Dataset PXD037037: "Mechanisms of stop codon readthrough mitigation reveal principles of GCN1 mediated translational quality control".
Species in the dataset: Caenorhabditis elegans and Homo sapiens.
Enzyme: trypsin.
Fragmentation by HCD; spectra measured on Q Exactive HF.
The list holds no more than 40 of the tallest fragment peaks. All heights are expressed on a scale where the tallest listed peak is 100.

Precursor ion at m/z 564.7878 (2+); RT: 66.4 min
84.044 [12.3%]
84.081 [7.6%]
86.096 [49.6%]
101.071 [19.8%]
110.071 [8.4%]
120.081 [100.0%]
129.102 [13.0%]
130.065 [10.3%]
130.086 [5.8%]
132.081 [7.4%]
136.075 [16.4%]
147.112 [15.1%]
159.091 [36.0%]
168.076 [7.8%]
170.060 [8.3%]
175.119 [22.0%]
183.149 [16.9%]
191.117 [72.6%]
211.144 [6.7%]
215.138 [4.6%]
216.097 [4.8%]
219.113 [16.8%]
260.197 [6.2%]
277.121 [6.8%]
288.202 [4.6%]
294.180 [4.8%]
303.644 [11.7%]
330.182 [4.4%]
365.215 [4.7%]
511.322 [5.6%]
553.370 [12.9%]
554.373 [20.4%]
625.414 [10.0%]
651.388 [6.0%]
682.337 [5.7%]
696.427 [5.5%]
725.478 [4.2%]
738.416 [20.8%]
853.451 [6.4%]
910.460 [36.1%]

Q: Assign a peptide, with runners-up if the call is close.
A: AFGDSSYLLR (confidence 0.99)

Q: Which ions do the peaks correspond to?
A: 86.096 is L/I immonium; 120.081 is F immonium; 136.075 is Y immonium; 175.119 is y1; 191.117 is a2; 219.113 is b2; 288.202 is y2; 651.388 is y5; 738.416 is y6; 853.451 is y7; 910.460 is y8

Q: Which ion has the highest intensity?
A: That peak, m/z 120.081, is F immonium: the immonium ion of phenylalanine.

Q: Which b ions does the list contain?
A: b2.

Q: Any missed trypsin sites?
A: No, none.